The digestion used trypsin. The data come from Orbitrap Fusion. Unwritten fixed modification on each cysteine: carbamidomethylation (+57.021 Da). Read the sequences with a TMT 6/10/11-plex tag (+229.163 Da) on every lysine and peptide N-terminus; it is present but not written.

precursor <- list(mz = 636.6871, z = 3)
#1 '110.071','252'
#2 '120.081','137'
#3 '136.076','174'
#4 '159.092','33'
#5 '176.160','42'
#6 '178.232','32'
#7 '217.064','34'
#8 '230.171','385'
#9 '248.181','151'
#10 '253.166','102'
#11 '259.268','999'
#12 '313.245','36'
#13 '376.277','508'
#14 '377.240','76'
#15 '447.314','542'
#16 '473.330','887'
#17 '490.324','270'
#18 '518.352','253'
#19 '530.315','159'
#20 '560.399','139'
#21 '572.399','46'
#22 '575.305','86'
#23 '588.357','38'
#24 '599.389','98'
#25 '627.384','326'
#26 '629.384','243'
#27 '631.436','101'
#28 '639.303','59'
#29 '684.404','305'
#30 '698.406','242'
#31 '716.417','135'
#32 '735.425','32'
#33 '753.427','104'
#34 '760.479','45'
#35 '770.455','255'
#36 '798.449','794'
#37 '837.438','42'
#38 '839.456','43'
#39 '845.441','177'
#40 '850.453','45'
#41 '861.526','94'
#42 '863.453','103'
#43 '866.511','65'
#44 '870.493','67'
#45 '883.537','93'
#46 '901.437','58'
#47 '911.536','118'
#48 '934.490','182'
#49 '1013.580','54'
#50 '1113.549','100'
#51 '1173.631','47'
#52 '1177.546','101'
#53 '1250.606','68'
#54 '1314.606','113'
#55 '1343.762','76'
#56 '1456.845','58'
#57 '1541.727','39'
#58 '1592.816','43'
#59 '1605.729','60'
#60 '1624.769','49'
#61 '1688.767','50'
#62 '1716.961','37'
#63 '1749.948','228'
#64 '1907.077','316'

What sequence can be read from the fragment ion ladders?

The neutral mass calculated from the precursor m/z 636.6871 and charge 3+ is 1907.039 Da.

y ladder, starting at 19.018 for water plus a proton, read from the C-terminus:
y1 376.277: +357.259 = K(+229.16)
y2 473.330: +97.053 = P
y3 588.357: +115.027 = D
y4 735.425: +147.068 = F
y5 850.453: +115.028 = D
Step from the final y ion to the whole peptide (MH+): 1057.59 = a gap of unknown composition

b-ion series, N-terminus onward, starting at 1.007 (a proton):
b1 377.240: +376.233 = F with the terminal +229.16
b2 490.324: +113.084 = L/I
b3 627.384: +137.060 = H
b4 684.404: +57.020 = G
b5 798.449: +114.045 = N
b6 911.536: +113.087 = L/I
b8 1173.631: +262.095 = a mass that would fit D + F, or M + M

b 911.536 plus y 850.453 differs from the neutral mass plus two protons by 147.07 = F

Peptide matched to the spectrum: FLHGNLFDFDPK, computed mass 1907.035 Da. Telling L from I takes more than these masses.

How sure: secure
Assigned peaks:
473.330	y2
798.449	b5
376.277	y1
230.171	intact tag
627.384	b3
684.404	b4
490.324	b2
770.455	a5
110.071	immonium H
120.081	immonium F
911.536	b6
599.389	a3
883.537	a6
377.240	b1
1173.631	b8
850.453	y5
588.357	y3
735.425	y4